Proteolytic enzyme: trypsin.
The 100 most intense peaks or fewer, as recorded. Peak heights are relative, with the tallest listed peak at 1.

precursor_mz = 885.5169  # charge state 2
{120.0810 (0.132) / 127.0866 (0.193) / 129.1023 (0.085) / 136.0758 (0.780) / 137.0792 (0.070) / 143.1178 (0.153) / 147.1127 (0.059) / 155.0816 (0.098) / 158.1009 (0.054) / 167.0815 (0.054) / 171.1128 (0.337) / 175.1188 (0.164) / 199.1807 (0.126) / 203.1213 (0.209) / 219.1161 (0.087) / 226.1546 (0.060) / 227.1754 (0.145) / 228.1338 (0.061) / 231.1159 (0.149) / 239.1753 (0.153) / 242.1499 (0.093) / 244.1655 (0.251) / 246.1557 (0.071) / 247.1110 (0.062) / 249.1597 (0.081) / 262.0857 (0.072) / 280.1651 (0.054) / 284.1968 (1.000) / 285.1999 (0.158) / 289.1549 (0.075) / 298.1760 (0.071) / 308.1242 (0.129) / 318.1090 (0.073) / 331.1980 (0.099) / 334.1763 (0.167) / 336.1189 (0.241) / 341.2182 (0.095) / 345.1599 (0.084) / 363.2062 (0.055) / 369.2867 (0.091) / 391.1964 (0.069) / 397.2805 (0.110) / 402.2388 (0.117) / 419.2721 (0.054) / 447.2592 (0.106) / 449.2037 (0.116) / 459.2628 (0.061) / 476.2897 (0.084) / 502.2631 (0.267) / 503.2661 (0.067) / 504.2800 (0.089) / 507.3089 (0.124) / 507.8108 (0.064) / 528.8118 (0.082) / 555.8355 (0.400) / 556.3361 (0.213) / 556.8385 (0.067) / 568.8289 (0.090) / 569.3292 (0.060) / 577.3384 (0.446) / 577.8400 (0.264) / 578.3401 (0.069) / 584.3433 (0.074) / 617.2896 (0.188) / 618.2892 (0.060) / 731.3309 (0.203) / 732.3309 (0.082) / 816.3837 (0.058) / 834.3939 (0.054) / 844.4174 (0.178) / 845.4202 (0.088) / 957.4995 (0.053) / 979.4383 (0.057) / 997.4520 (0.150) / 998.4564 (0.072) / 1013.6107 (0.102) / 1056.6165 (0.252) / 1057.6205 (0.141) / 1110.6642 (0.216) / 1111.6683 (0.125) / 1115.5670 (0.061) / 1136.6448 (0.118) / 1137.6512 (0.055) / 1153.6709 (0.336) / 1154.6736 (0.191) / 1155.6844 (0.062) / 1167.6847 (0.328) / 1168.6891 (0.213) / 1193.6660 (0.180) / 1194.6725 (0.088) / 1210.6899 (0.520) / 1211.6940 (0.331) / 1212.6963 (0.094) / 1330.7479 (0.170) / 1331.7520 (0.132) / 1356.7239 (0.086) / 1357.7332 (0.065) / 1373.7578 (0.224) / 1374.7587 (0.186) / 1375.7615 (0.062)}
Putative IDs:
- GILLYGPPGTGK(carb)TLLAR [0.90]
Chemical formula: C81H136N22O22
Monoisotopic mass: 1769.0200 Da
Precursor error: -0.4 ppm
Matched intensity: 48%
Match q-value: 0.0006
Protein: Cell division cycle protein 48 (PTSG_01991, F2TZJ8)
Measured neutral mass: 1769.019 Da
Residues whose order the peaks leave open: G1-I2, P8-L15
Ions assigned: 175.1188: y1, 246.1557: y2, 1056.6165: y10, 528.8118: y10^2, 1153.6709: y11, 577.3384: y11^2, 1210.6899: y12, 1373.7578: y13, 171.1128: b2, 284.1968: b3, 397.2805: b4, 1136.6448: y11-NH3, 568.8289: y11-NH3^2, 1193.6660: y12-NH3, 1356.7239: y13-NH3, 143.1178: a2, 369.2867: a4, 334.1763: int(LYG), 447.2592: int(LLYG), 136.0758: imm. Y, 137.0792: imm. Y 13C, 285.1999: b3 13C, 569.3292: y11-NH3^2 13C, 577.8400: y11^2 13C, 578.3401: y11^2 13C2, 1057.6205: y10 13C, 1137.6512: y11-NH3 13C, 1154.6736: y11 13C, 1155.6844: y11 13C2, 1194.6725: y12-NH3 13C, 1211.6940: y12 13C, 1212.6963: y12 13C2, 1357.7332: y13-NH3 13C, 1374.7587: y13 13C, 1375.7615: y13 13C2